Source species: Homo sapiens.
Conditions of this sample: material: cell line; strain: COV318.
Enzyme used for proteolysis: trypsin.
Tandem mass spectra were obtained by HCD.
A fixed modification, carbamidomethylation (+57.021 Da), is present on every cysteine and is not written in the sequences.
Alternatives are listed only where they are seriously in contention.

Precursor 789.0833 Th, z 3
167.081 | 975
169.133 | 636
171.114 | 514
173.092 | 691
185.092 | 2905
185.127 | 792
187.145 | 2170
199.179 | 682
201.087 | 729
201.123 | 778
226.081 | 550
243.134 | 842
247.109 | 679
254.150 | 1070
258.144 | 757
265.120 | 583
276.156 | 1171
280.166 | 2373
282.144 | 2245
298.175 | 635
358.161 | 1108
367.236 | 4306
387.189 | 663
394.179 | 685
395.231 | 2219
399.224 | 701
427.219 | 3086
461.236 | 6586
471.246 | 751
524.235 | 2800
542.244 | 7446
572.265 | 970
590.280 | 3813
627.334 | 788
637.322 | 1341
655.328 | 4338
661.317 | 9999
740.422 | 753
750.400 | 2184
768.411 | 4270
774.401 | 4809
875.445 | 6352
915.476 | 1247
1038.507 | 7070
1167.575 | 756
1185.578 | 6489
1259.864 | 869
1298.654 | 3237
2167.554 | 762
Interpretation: QGLLPSLEDLLFYTIAEGQEK via the M+1 peak
How sure: strong, 85%
Molecular formula: C108H170N24O35 | Calculated monoisotopic mass: 2363.2260 Da | Matched intensity: 77% | Bond coverage: 9 of 20 | Taxon: Homo sapiens | Measured neutral mass: 2364.228 Da (M+1 peak)
Assignments: 276.156 is y2; 461.236 is y4; 590.280 is y5; 661.317 is y6; 774.401 is y7; 875.445 is y8; 1038.507 is y9; 1185.578 is y10; 1298.654 is y11; 258.144 is y2-H2O; 387.189 is y3-NH3; 572.265 is y5-H2O; 1167.575 is y10-H2O; 282.144 is b3-NH3; 395.231 is b4-NH3; 167.081 is int. PS-H2O; 171.114 is int. GL; 173.092 is int. AE-CO; 185.092 is int. PS; 185.127 is int. IA; 201.087 is int. AE; 201.123 is int. SL; 243.134 is int. LE; 247.109 is int. YT-H2O; 265.120 is int. YT; 280.166 is int. LPS-H2O; 298.175 is int. LPS; 358.161 is int. LED; 427.219 is int. PSLE; 471.246 is int. LEDL; 542.244 is int. PSLED; 655.328 is int. PSLEDL